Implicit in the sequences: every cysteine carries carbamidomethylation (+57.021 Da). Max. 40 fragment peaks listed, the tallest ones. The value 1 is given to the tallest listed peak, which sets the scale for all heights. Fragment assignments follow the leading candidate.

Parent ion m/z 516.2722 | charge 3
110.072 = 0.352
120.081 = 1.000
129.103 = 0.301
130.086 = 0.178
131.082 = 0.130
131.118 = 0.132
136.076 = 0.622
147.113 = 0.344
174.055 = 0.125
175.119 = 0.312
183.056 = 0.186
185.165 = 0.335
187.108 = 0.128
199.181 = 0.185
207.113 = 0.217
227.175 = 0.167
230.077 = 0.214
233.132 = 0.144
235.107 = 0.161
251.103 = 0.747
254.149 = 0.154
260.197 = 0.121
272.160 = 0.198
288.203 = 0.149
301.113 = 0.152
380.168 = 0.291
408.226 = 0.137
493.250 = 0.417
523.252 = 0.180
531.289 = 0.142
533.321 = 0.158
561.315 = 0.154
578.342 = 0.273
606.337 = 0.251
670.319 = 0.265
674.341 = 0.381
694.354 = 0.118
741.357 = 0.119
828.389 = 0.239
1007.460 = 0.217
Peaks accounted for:
120.081	immonium F
493.250	b5+
110.072	immonium H
147.113	y1+
129.103	y1-H2O+
380.168	b4+
578.342	a6+
670.319	y5+
606.337	b6+
828.389	y7+
272.160	int(LSA)
523.252	y4+
130.086	y1-NH3+
254.149	int(LSA-H2O)
408.226	y3+
741.357	y6+
Proposed peptide: GGHQIILSAFDNFK, almost certain, 99%
Modified residues: none
Precursor error: +0.5 ppm
Share of listed intensity explained: 47%
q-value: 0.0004

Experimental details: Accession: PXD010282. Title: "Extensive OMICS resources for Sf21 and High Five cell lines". Species in the dataset: Spodoptera frugiperda and Trichoplusia ni. Sample details: strain: Sf21; material: cells; extract: tryptic peptides, high pH reversed-phase prefractionated; method: MaxQuant Andromeda peak list, HCD FTMS. Proteolysis: trypsin. Fragment peaks have been charge-reduced to 1+ wherever their charge could be determined.